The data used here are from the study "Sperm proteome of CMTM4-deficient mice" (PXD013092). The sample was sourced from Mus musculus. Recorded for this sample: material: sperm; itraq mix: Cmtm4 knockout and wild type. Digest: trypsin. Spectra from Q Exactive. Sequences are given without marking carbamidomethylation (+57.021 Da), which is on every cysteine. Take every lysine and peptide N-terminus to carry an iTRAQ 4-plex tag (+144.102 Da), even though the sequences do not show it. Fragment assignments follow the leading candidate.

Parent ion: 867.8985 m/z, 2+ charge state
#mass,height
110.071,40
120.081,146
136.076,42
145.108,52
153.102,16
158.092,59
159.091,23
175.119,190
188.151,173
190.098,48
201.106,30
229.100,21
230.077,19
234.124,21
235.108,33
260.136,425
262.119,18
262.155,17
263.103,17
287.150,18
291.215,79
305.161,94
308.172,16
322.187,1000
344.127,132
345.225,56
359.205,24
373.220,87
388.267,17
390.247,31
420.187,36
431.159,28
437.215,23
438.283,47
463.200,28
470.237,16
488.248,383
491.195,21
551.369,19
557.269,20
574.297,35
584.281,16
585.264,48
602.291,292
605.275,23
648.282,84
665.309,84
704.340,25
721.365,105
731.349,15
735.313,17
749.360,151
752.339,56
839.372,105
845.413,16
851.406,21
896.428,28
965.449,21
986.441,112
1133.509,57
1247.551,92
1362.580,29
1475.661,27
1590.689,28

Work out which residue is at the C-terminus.
Arginine (R).

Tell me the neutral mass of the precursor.
1733.782 Da, calculated as (m/z − 1.00728) × 2.

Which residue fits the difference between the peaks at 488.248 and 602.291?
It works out to 114.043, which fits asparagine (N) (residue mass 114.043).

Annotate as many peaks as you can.
175.12: y1, 322.19: y2, 437.22: y3, 665.31: y5, 752.34: y6, 839.37: y7, 420.19: y7++, 986.44: y8, 1133.51: y9, 1247.55: y10, 1362.58: y11, 1475.66: y12, 260.14: b1, 373.22: b2, 488.25: b3, 602.29: b4, 749.36: b5, 896.43: b6, 158.09: y1-NH3, 305.16: y2-NH3, 648.28: y5-NH3, 735.31: y6-NH3, 470.24: b3-H2O, 584.28: b4-H2O, 585.26: b4-NH3, 731.35: b5-H2O, 965.45: b7-H2O, 345.23: a2, 574.30: a4, 721.37: a5, 201.11: int. PM-CO, 229.10: int. PM, 230.08: int. DN, 234.12: int. NF-CO, 235.11: int. FS, 262.12: int. NF, 263.10: int. DF, 344.13: int. PMD, 431.16: int. SPMD, 491.20: int. PMDF, 120.08: immonium F, 145.11: cleaved tag

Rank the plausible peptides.
* DLDNFFSSPMDFR	almost certain

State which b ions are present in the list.
b1, b2, b3, b4, b5 and b6.

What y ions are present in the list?
y1, y2, y3, y5, y6, y7, y8, y9, y10, y11 and y12.